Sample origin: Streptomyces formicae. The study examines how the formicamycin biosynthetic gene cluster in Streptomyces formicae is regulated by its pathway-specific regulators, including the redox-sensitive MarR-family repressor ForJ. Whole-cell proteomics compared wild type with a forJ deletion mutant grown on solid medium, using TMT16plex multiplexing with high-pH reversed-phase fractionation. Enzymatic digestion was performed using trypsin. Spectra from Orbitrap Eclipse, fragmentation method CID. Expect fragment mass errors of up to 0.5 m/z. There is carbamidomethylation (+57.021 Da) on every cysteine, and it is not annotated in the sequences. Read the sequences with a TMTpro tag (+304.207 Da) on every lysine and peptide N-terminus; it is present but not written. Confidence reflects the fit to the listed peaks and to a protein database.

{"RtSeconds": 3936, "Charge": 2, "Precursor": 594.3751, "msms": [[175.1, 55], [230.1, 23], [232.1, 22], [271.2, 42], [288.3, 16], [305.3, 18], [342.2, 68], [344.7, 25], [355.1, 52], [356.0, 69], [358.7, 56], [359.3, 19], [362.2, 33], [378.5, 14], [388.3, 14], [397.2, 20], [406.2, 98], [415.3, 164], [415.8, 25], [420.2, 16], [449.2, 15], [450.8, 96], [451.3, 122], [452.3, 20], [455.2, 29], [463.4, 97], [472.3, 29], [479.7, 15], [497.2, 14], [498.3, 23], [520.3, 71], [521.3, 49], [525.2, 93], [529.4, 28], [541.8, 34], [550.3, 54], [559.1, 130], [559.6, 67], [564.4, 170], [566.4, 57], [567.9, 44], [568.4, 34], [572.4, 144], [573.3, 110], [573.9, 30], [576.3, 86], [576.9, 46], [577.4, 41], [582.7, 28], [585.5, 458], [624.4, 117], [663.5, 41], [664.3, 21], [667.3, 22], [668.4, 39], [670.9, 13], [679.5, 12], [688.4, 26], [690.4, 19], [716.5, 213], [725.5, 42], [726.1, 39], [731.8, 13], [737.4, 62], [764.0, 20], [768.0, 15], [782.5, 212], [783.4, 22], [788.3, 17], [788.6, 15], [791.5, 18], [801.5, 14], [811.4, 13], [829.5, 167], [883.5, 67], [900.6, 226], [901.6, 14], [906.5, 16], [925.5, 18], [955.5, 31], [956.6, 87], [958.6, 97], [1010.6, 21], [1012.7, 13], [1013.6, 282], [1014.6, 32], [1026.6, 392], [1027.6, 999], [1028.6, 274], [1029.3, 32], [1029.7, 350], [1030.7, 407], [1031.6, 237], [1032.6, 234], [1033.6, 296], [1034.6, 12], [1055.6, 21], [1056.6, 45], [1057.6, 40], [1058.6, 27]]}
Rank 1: TGGPVLALR - confident
PTMs: only the fixed ones
Formula: C47[13C]7H95N13[15N]2O14
Monoisotopic mass: 1186.7358 Da
Cleavages seen: 7 of 8
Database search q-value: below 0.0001
Organism: Streptomyces formicae
Measured neutral mass: 1186.736 Da
Stretches of unproven order: P4-V5
Fragment matches:
y1 +R 175.1
y3 +AL 359.3
y4 +L 472.3
y6 +PV 668.4
y7 +G 725.5
y8 +G 782.5
b1 +T 406.2
b2 +G 463.4
b3 +G 520.3
b5 +PV 716.5
b6 +L 829.5
b7 +A 900.6
b8 +L 1013.6
y2-NH3 271.2
y3-NH3 342.2
y4-NH3 455.2
a5 688.4
parent-H2O^2 585.5
y8 M+1 783.4
b7 M+1 901.6
b8 M+1 1014.6